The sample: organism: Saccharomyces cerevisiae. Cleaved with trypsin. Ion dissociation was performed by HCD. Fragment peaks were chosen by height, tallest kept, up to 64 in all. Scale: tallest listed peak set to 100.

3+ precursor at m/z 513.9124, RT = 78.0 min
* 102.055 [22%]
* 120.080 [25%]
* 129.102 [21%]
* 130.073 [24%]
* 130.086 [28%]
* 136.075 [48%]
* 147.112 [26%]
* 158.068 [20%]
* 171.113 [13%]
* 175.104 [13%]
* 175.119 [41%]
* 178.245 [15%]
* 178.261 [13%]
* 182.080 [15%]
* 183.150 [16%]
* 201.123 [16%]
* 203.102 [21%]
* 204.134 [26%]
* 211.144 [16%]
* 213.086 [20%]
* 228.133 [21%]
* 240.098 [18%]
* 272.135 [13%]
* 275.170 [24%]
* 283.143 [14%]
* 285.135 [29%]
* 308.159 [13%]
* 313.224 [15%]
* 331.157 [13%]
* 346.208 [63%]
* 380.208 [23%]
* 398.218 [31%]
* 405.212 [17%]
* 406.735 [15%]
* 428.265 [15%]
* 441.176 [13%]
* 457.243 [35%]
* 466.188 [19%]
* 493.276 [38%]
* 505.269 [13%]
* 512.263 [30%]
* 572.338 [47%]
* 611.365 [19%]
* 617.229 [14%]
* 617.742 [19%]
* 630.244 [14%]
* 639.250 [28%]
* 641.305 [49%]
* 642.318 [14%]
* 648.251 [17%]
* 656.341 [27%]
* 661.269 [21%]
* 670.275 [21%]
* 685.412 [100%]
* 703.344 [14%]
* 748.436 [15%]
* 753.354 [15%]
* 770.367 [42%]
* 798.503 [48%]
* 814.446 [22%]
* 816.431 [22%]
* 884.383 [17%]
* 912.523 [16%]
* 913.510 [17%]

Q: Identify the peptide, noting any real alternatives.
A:
- HFLNEENYFAAGK [0.99]

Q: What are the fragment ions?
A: 102.055 -> immonium E, 120.080 -> immonium F, 129.102 -> y1-18, 130.086 -> y1-17, 136.075 -> immonium Y, 147.112 -> y1, 204.134 -> y2, 275.170 -> y3, 285.135 -> b2, 346.208 -> y4, 380.208 -> b3-18, 398.218 -> b3, 493.276 -> y5, 512.263 -> b4, 641.305 -> b5, 656.341 -> y6, 753.354 -> y7-17, 770.367 -> p(2+), 884.383 -> b7

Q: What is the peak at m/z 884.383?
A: The peak at m/z 884.383 is b7: the first 7 residues (HFLNEEN), charge 1+.

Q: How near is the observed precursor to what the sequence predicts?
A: With a calculated m/z of 513.9124, the error comes to 0.0 ppm.

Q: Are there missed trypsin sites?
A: No site was missed.